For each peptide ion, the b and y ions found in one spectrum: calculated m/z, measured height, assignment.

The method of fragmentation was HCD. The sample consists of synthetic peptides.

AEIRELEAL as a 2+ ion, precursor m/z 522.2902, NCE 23
132.102/48 (y1)
201.087/15 (b2)
203.139/50 (y2)
314.171/6 (b3)
332.182/5 (y3)
356.703/2 (b6^2)
421.224/22 (b7^2)
422.250/1 (y7^2)
445.266/1 (y4)
456.743/29 (b8^2)
470.272/4 (b4)
599.315/3 (b5)
712.399/27 (b6)
730.409/7 (y6)
841.441/100 (b7)
843.493/16 (y7)
912.479/94 (b8)

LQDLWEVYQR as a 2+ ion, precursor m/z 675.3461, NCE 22
175.119/12 (y1)
242.150/82 (b2)
303.178/13 (y2)
357.177/53 (b3)
440.719/1 (y6^2)
466.241/41 (y3)
470.261/34 (b4)
565.309/27 (y4)
618.804/18 (y9^2)
656.340/19 (b5)
694.352/64 (y5)
785.383/9 (b6)
880.431/81 (y6)
884.451/11 (b7)
993.515/21 (y7)
1047.515/3 (b8)
1108.542/100 (y8)
1175.573/3 (b9)
1236.601/1 (y9)

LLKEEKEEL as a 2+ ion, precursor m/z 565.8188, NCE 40
132.102/60 (y1)
227.175/29 (b2)
261.145/4 (y2)
355.270/4 (b3)
371.229/19 (b6^2)
452.735/54 (y7^2)
484.313/26 (b4)
500.271/27 (b8^2)
509.277/21 (y8^2)
518.282/74 (y4)
613.356/10 (b5)
647.325/40 (y5)
741.451/9 (b6)
776.367/57 (y6)
870.493/9 (b7)
904.462/100 (y7)
999.536/7 (b8)
1017.546/10 (y8)

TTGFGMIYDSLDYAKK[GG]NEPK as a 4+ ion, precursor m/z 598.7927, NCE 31
147.113/3 (y1)
203.103/7 (b2)
244.166/30 (y2)
373.208/2 (y3)
429.246/2 (y6^2)
464.214/8 (b5)
464.764/3 (y7^2)
487.251/4 (y4)
546.296/15 (y8^2)
562.277/4 (y13^3)
595.254/19 (b6)
603.809/29 (y9^2)
660.351/20 (y10^2)
703.867/54 (y11^2)
708.339/12 (b7)
729.389/8 (y5)
761.381/100 (y12^2)
842.912/92 (y13^2)
857.484/6 (y6)
899.455/12 (y14^2)
928.521/9 (y7)
964.975/1 (y15^2)
993.485/5 (y16^2)
1091.584/5 (y8)
1206.611/4 (y9)